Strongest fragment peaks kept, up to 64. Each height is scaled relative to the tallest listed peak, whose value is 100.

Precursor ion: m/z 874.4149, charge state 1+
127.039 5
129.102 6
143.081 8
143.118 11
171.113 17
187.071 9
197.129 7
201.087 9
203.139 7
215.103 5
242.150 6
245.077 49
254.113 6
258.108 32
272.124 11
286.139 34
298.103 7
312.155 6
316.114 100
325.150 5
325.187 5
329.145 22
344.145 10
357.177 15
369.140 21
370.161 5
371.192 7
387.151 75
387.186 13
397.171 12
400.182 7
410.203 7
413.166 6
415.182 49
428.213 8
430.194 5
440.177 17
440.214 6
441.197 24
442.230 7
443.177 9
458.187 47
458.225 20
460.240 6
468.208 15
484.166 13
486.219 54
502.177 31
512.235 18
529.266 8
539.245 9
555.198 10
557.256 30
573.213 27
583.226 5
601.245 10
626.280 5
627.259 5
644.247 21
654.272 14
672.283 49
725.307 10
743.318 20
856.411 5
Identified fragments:
a2	143.118
b2	171.113
y2	203.139
int EAA-18	254.113
int AAD	258.108
int EAA	272.124
b3	286.139
int DEA-18	298.103
int DEA	316.114
int AADA	329.145
int VDE	344.145
y4-18	371.192
int DEAA	387.151
a4	387.186
b4-18	397.171
b4	415.182
y5-18	442.230
a5	458.225
y5	460.240
b5-18	468.208
b5	486.219
b6-18	539.245
b6	557.256
b7-18	654.272
b7	672.283
b8-18	725.307
b8	743.318
p-18	856.411
Matches:
1. AVDEAADAL - very strong, 99%
Modifications: none
Theoretical neutral mass: 873.4080 Da
Cleavages seen: 7 of 8
Precursor neutral mass: 873.408 Da
Order taken from the database: A1-V2

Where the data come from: Organism of origin: Homo sapiens. Experimental condition: strain: LP-1; material: cell line MHC class I immunopeptides; extract: 20% acetonitrile C18 elution. No digest: the peptides were measured without adding a protease. MS/MS on Q Exactive, fragmentation by HCD.